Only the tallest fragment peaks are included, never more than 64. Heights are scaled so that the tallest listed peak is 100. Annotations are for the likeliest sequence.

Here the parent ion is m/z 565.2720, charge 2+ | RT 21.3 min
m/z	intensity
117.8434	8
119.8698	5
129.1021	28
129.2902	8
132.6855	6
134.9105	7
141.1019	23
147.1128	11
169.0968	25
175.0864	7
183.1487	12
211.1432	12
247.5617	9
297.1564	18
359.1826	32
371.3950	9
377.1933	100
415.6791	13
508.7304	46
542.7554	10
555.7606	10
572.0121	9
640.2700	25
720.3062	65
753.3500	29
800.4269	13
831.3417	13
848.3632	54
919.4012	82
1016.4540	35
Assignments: y2 = 377.19, y6 = 720.31, y7 = 848.36, y8 = 919.40, y9 = 1016.45, y9^2 = 508.73, b2 = 211.14, b8 = 753.35, y2-H2O = 359.18, y7-NH3 = 831.34, y7-H2O^2 = 415.68, a2 = 183.15, internal PA-CO = 141.10, internal PA = 169.10, internal PAQ = 297.16
ID: IPAQGGNDW[+15.9949]R
Confidence: 0.75
Runners-up: anything else, 0.25

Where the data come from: The origin of the sample is Flavobacterium johnsoniae UW101. Experimental condition: strain: UW101; extract: SDS-PAGE gel bands, trypsin digest. Digestion enzyme: trypsin. Instrument = Orbitrap Fusion Lumos.